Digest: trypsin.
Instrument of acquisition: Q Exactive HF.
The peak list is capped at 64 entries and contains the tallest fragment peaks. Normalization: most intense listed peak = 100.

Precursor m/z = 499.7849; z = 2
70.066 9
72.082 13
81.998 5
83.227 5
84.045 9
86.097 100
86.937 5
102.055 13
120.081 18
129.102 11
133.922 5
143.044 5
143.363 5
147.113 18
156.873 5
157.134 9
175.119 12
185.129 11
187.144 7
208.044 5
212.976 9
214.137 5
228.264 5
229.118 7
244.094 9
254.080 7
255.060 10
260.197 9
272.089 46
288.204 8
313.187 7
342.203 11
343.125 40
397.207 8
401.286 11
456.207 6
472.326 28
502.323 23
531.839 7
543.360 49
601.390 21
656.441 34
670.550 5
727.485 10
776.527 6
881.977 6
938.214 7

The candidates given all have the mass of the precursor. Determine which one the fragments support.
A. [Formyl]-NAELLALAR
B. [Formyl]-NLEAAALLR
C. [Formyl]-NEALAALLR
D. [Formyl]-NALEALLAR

Option: C; peptide: [Formyl]-NEALAALLR.

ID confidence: high, 85%
Explained peaks: 175.119 (y1 +R); 288.204 (y2 +L); 401.286 (y3 +L); 472.326 (y4 +A); 543.360 (y5 +A); 656.441 (y6 +L); 727.485 (y7 +A); 143.044 (b1 +[Formyl]-N); 272.089 (b2 +E); 343.125 (b3 +A); 456.207 (b4 +L); 254.080 (b2-H2O); 255.060 (b2-NH3); 244.094 (a2); 157.134 (internal-AL-CO); 185.129 (internal-AL); 84.045 (Imm-E-H2O); 86.097 (Imm-L/I); 102.055 (Imm-E)